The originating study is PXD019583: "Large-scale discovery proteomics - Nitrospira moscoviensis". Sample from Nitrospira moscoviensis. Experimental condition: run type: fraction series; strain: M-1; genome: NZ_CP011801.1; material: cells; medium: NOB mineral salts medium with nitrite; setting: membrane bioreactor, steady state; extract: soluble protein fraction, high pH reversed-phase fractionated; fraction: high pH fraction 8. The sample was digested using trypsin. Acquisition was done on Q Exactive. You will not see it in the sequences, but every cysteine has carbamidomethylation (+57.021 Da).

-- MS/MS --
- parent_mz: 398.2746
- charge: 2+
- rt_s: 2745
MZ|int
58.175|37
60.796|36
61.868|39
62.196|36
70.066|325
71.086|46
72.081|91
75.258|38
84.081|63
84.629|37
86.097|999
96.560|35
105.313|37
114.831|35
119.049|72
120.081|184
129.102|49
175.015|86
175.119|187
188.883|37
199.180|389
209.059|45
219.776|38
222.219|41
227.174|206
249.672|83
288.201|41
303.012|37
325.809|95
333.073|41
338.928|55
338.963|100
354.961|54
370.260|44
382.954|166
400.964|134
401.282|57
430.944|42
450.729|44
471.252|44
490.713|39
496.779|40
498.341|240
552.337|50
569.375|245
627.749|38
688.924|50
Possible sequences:
1. LLAPLIR | high, 95%
PTMs: none; Formula: C38H70N10O8; Calculated monoisotopic mass: 794.5378 Da; Error: -4.0 ppm; Bonds covered: 5 of 6; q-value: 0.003; Protein: Antitoxin (NITMOv2_1541, A0A0K2GAH6); Residues: 49-55; Taxon: Nitrospira moscoviensis; Observed mass: 794.535 Da; Order taken from the database: none
Fragment annotation:
imm L/I: 86.097
a2: 199.180
imm P: 70.066
y5: 569.375
y4: 498.341
b2: 227.174
y1: 175.119
y4(2+): 249.672
y3: 401.282
y5-17: 552.337
y2: 288.201